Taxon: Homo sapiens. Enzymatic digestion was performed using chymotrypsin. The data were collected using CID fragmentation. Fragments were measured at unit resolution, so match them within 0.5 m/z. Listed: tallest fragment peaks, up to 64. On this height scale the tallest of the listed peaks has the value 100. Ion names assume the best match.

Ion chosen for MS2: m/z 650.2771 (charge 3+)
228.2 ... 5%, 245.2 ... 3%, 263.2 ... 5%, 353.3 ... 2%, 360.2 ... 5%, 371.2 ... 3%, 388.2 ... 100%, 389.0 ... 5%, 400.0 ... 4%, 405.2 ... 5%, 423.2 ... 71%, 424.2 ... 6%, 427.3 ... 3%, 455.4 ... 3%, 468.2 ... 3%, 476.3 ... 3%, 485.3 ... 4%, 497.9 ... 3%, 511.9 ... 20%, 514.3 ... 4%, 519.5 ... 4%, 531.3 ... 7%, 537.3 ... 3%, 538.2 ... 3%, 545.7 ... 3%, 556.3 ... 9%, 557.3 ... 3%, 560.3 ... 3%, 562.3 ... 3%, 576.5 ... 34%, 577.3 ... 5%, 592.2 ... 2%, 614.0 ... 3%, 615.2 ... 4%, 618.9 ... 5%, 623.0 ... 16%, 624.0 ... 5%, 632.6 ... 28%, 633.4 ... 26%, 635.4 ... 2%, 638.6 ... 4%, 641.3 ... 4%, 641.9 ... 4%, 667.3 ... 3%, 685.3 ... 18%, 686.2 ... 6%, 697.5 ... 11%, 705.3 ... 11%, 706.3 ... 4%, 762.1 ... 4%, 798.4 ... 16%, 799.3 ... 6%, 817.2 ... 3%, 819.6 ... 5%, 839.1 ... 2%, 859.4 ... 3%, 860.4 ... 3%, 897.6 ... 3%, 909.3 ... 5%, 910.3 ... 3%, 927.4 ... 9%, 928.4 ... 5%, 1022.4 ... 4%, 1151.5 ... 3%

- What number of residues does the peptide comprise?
  The peptide has 16 residues.

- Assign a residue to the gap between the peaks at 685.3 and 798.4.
  For a gap of 113.1, the match is leucine or isoleucine (L/I), with residue mass 113.1.

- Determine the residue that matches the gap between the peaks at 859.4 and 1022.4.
  The gap comes to 163.0. The residue that fits is tyrosine (Y), residue mass 163.1.

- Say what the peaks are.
  427.3 (y4) | 556.3 (y5) | 685.3 (y6) | 798.4 (y7) | 927.4 (y8) | 623.0 (y11++) | 705.3 (b5) | 859.4 (b7) | 1022.4 (b8) | 511.9 (b8++) | 1151.5 (b9) | 576.5 (b9++) | 632.6 (b10++) | 697.5 (b11++) | 538.2 (y5-H2O) | 667.3 (y6-H2O) | 557.3 (y5 iso1) | 686.2 (y6 iso1) | 706.3 (b5 iso1) | 799.3 (y7 iso1) | 928.4 (y8 iso1)

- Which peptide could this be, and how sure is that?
  * IC(cam)RC(cam)DPGYELEEDGVH, probability 99%